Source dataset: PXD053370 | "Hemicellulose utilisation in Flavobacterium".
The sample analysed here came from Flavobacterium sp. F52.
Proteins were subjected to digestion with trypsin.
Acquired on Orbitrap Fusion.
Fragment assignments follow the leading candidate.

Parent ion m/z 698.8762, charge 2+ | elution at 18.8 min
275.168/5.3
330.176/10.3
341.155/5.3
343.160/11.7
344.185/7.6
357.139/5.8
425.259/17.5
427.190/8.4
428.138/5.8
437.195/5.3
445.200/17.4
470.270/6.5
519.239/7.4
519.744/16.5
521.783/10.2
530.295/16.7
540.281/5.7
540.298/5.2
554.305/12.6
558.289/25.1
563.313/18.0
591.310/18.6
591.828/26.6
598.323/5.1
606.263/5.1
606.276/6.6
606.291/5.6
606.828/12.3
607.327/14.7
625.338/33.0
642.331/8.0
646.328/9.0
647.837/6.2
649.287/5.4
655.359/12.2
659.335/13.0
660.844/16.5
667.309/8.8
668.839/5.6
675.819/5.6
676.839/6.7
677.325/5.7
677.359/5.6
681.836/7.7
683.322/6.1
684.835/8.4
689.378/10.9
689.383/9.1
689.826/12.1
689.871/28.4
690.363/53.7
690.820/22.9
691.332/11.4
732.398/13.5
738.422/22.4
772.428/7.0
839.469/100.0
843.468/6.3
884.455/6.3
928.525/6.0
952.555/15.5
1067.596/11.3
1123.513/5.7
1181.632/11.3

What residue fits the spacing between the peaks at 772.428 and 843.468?
The separation is 71.040, consistent with alanine (A) at residue mass 71.037.

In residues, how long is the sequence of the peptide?
The peptide has 12 residues.

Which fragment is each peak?
y3 425.259; y4 554.305; y5 625.338; y6 738.422; y7 839.469; y8 952.555; y9 1067.596; y10 1181.632; y10^2 591.310; y11^2 655.359; b3 330.176; b4 445.200; b5 558.289; b6 659.335; b7 772.428; b8 843.468; y5-H2O 607.327; b4-H2O 427.190; b5-H2O 540.281; a5 530.295; p-H2O^2 689.871; p-NH3^2 690.363; int. NDI 343.160

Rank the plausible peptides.
SKNDITLAEIHR - 99%

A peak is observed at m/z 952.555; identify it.
The signal at m/z 952.555 corresponds to y8, namely the last 8 residues (ITLAEIHR), charge 1+.

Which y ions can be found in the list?
y3, y4, y5, y6, y7, y8, y9, y10 and y11.

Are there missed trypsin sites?
1, located after K2.